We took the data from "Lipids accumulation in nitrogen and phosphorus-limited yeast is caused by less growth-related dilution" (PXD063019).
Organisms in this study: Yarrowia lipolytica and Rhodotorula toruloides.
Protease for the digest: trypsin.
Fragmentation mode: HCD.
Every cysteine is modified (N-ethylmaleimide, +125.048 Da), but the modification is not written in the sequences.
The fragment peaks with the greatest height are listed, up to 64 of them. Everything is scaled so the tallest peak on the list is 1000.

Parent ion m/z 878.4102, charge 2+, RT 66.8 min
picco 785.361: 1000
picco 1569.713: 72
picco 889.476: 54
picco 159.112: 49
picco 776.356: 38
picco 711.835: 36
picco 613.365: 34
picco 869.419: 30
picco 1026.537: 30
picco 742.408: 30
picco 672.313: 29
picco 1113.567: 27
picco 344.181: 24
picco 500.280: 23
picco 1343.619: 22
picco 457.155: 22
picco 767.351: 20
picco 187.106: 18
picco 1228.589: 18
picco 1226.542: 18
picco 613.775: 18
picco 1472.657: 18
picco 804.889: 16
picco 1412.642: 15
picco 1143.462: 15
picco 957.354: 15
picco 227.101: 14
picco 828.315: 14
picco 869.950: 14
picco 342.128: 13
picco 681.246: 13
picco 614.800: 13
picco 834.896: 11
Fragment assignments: a2 (159.112); b2 (187.106); int PE (227.101); int PED (342.128); y3 (344.181); int PEDD (457.155); y4 (500.280); y5 (613.365); y10^2+ (614.800); y11^2+ (672.313); int PEDDSH (681.246); y6 (742.408); y13-H2O^2+ (776.356); y13^2+ (785.361); b14^2+ (804.889); y14^2+ (834.896); y7 (889.476); y8 (1026.537); y9 (1113.567); b10 (1143.462); y10 (1228.589); y11 (1343.619); b12 (1412.642); y12 (1472.657); y13 (1569.713)
Proposed peptide: SVPEDDSHFELRPVE 99%
Chemical formula: C76H114N20O28 | Error: -3.0 ppm | Cleavages seen: 13 of 14 | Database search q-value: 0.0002 | Order taken from the database: P13-V14